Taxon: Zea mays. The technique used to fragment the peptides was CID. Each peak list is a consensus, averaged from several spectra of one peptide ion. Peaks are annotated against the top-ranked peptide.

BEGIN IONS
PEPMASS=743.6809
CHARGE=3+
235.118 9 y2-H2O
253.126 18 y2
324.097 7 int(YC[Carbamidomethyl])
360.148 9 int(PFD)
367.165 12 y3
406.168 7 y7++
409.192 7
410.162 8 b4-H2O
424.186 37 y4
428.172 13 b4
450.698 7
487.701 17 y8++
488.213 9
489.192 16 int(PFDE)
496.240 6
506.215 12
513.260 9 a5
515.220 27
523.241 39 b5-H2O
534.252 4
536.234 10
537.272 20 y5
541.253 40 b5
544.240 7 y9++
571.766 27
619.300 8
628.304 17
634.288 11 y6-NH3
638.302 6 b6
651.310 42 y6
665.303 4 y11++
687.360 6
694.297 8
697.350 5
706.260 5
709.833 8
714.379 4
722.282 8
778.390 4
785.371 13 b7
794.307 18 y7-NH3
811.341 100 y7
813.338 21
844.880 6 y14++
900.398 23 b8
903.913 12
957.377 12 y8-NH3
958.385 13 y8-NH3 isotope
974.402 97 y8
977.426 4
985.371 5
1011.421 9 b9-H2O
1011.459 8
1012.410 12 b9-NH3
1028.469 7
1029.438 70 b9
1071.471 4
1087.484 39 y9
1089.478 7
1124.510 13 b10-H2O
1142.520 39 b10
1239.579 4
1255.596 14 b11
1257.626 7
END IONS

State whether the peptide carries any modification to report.
Yes, the following: carbamidomethylation on C13.

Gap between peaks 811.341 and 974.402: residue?
The two peaks differ by 163.061; this matches tyrosine (Y), residue mass 163.063.

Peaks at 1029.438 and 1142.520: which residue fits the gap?
The step is 113.082; leucine or isoleucine (L/I) has residue mass 113.084 and matches it.

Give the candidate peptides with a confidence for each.
NPESLPFDEILYC[Carbamidomethyl]NIGNPH 99%

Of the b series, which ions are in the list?
b4, b5, b6, b7, b8, b9, b10 and b11.

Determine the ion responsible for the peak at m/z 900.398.
Ion: b8. m/z: 900.398. Corresponds to the first 8 residues (NPESLPFD), charge 1+.

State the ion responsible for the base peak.
The ion at m/z 811.341 is y7, corresponding to the last 7 residues (CNIGNPH), charge 1+.

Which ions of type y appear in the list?
y2, y3, y4, y5, y6, y7, y8, y9, y11 and y14.